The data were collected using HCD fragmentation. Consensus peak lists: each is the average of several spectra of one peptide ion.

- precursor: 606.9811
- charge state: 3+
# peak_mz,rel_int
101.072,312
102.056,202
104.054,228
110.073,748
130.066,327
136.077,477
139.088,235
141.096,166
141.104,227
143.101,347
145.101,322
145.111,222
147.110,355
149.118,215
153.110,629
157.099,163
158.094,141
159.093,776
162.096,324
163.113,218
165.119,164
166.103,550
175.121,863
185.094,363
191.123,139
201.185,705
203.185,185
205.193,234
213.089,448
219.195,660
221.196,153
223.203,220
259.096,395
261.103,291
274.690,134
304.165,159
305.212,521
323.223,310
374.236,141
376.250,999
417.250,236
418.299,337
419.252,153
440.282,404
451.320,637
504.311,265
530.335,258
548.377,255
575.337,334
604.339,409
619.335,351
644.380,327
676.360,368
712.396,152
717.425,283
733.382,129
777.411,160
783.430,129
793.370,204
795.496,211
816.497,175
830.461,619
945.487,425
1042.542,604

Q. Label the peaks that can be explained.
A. y1+ at 175.12, y2+ at 304.17, y3+ at 417.25, y4+ at 530.34, y5+ at 644.38, y6+ at 830.46, y7+ at 945.49, y8+ at 1042.54, b1+ at 376.25, b2+ at 504.31, b3+ at 619.34, b4+ at 676.36, b5+ at 777.41, y1-NH3+ at 158.09, imm(Q) at 101.07, imm(E) at 102.06, imm(W) at 159.09, whole tag at 305.21

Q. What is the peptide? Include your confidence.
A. [iTRAQ8plex]-AQDGTPDWNIIER, 99%

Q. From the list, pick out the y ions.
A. y1, y2, y3, y4, y5, y6, y7 and y8.

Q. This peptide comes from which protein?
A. Putative pre-16S rRNA nuclease (yqgF, P0A8I1), residues 35 to 47.

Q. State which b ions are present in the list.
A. b1, b2, b3, b4 and b5.